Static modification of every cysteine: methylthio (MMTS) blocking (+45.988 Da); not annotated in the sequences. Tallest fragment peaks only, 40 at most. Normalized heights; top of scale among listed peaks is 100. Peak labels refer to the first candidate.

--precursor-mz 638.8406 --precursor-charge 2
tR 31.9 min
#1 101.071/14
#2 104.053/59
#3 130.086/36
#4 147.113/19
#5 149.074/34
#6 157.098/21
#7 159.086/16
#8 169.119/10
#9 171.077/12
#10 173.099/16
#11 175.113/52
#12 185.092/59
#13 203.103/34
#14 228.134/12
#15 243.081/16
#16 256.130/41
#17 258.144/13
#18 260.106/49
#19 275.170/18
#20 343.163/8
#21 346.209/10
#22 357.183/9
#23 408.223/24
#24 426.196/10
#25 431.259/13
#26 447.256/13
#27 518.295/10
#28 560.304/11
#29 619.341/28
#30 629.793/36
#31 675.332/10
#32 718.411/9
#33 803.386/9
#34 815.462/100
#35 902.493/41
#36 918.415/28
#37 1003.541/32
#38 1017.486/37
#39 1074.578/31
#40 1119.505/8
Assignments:
ion	m/z
y9	815.462
b2-H2O	185.092
y10	902.493
b3-H2O	256.130
y1-NH3	130.086
b2	203.103
y11	1003.541
y12	1074.578
y7	619.341
y1	147.113
y3	275.170
y3-NH3	258.144
y5	447.256
y6	518.295
y4	346.209
y8	718.411
Best candidate: TTATSPVTATAGAK [0.99]
Molecular formula: C53H93N15O21 | Calculated mass: 1275.6670 Da | Matched intensity: 49% | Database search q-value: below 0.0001 | Protein match: Microtubule-associated protein (MAP4, A0A8V1A3F3) | Neutral mass: 1275.667 Da

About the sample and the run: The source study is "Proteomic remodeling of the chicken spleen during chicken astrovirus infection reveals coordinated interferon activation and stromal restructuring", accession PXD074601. Species: Gallus gallus. The sample: strain: specific-pathogen-free White Leghorn; material: spleen; time: 4 days post-infection. Protease for the digest: trypsin. These spectra were measured on Q Exactive.